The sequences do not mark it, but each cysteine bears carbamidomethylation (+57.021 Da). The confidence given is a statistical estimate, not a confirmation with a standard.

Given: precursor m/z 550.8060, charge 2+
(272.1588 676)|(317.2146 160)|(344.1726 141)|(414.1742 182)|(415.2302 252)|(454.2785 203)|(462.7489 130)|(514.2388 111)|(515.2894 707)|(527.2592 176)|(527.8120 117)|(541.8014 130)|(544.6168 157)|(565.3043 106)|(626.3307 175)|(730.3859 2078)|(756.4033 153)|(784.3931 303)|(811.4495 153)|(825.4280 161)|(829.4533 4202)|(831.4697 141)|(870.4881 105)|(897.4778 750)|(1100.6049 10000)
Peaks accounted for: 317.2146 = y3; 454.2785 = y4; 730.3859 = y6; 829.4533 = y7; 415.2302 = y7++; 515.2894 = y8++; 272.1588 = b2; 784.3931 = b6; 897.4778 = b7; 565.3043 = y5-H2O; 811.4495 = y7-H2O; 756.4033 = a6; 541.8014 = parent-H2O++; 1100.6049 = parent; 414.1742 = int(FEH); 527.2592 = int(FEHI)
Top hit: AK[Lactyl]VFEHIGK
How sure: 0.75

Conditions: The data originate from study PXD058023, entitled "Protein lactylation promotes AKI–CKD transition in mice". The sample was obtained from Mus musculus. Proteolysis was carried out with trypsin. Run on timsTOF Pro. Fragment peaks have been charge-reduced to 1+ wherever their charge could be determined.